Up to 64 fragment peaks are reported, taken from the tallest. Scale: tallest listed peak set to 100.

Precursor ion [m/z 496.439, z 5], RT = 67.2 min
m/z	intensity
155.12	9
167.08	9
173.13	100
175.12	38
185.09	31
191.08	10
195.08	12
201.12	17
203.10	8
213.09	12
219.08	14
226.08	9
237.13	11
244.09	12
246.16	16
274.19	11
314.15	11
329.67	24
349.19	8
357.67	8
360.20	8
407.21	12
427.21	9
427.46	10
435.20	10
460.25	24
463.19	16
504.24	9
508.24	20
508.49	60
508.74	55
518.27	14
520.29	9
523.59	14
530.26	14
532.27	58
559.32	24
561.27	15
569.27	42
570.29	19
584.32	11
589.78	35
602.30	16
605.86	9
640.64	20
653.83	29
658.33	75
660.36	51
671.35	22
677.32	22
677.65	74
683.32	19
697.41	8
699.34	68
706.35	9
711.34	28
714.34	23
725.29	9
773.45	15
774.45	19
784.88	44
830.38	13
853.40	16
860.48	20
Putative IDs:
#1 ETSIQDVHFDKDSNRGEITMR (0.99)
Elemental formula: C102H164N32O38S; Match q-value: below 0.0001; Protein's organism: Ruegeria pomeroyi; Residues the ladder does not order: E1-I4, S13-R15, G16-E17, T19-M20
Ion assignments:
* 532.27 = y9(2+)
* 784.88 = y13(2+)
* 569.27 = y14(3+)
* 175.12 = y1
* 589.78 = y10(2+)
* 653.83 = y11(2+)
* 711.34 = y12(2+)
* 640.64 = y16(3+)
* 683.32 = y17(3+)
* 853.40 = y14(2+)
* 602.30 = y15(3+)
* 523.59 = y13(3+)
* 213.09 = b2-H2O
* 407.21 = y3
* 520.29 = y4
* 706.35 = y6
* 203.10 = a2

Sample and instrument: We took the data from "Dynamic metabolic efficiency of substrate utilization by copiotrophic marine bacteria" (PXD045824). Species in the dataset: Alteromonas macleodii and Ruegeria pomeroyi DSS-3. Recorded for this sample: strain: DSS-3; material: cells; medium: glucose + acetate. Proteins were cut into peptides with trypsin. Note that the instrument was Orbitrap Fusion.